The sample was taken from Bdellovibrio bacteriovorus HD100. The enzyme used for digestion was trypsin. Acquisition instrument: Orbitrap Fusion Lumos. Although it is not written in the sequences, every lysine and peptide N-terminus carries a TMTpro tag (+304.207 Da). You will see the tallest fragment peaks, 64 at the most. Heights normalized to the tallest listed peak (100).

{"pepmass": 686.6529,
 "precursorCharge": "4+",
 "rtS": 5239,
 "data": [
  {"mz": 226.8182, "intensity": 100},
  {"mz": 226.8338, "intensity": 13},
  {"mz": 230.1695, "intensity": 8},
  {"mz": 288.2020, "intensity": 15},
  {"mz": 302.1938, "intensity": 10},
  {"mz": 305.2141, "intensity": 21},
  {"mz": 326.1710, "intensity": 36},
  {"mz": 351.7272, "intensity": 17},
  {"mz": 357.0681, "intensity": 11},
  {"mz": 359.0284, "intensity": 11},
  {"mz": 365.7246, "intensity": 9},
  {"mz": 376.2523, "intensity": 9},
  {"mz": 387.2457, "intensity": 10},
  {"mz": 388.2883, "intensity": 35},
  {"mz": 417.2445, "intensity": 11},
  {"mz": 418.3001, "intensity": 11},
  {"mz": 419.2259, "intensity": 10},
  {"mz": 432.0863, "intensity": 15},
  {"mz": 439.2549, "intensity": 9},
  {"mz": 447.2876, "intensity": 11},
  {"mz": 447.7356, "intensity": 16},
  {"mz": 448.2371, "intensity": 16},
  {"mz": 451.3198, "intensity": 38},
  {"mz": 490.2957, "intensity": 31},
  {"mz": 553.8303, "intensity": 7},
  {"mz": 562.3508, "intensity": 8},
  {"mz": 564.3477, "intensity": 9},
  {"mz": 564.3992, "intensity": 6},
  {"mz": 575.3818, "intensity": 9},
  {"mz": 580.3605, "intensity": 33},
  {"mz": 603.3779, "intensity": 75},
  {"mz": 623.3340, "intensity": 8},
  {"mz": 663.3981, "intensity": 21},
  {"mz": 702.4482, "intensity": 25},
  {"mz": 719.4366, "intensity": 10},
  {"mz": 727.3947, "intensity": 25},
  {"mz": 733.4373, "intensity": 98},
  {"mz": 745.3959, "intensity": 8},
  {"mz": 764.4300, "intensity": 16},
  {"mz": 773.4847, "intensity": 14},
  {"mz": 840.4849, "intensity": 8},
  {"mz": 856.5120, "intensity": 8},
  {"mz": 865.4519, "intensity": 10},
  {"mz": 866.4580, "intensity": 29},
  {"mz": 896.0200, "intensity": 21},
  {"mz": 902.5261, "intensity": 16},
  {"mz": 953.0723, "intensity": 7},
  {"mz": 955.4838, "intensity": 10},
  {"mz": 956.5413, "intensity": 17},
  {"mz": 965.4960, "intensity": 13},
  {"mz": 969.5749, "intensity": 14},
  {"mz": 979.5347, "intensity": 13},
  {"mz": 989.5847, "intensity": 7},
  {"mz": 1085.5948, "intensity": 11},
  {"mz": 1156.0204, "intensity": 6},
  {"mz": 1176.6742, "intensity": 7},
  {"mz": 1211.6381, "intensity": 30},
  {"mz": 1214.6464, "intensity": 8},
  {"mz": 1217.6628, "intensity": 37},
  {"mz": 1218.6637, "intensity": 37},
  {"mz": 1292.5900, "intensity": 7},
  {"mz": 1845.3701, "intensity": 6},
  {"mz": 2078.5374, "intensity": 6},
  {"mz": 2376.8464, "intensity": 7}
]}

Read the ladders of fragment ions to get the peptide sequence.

The precursor ion (m/z 686.6529, charge 4+) has a neutral mass of 2742.582 Da.

Beginning at water plus a proton (19.018), read the y ions from the C-terminus:
y1 451.3198: +432.3020 = K(+304.21)
y2 580.3605: +129.0407 = E
y3 727.3947: +147.0342 = M(+15.99)
y4 840.4849: +113.0902 = L/I
Going from the last y ion to the whole peptide (MH+): 1903.10 = residues not identified by this step

Series: b; read from: N-terminus; start: a proton (1.007):
b1 376.2523: +375.2450 = A with the terminal +304.21
b2 490.2957: +114.0434 = N
b3 603.3779: +113.0822 = L/I
b4 702.4482: +99.0703 = V
b5 773.4847: +71.0365 = A
b6 902.5261: +129.0414 = E

From b 902.5261, y 840.4849 and the neutral mass: 1001.59 = residues not identified by this step

Together the steps give ANLVAE[gap 1001.59]LM[Oxidation]EK, with each open stretch written as its mass. Any L could be I.

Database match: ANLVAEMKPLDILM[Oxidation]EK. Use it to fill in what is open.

MK[TMTpro]PLDI accounts for the 1001.59 gap (calc. 1001.590).
Whole peptide: calculated 2742.585 Da, measured 2742.582.

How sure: 99%
Ions assigned: 305.21 is whole tag, 326.17 is int PLD, 376.25 is b1, 439.25 is int PLDI, 451.32 is y1, 490.30 is b2, 562.35 is y2-H2O, 575.38 is a3, 580.36 is y2, 603.38 is b3, 663.40 is y3-CH4SO, 702.45 is b4, 727.39 is y3, 733.44 is b8(2+), 764.43 is int AEMK, 773.48 is b5, 840.48 is y4, 896.02 is b11(2+), 902.53 is b6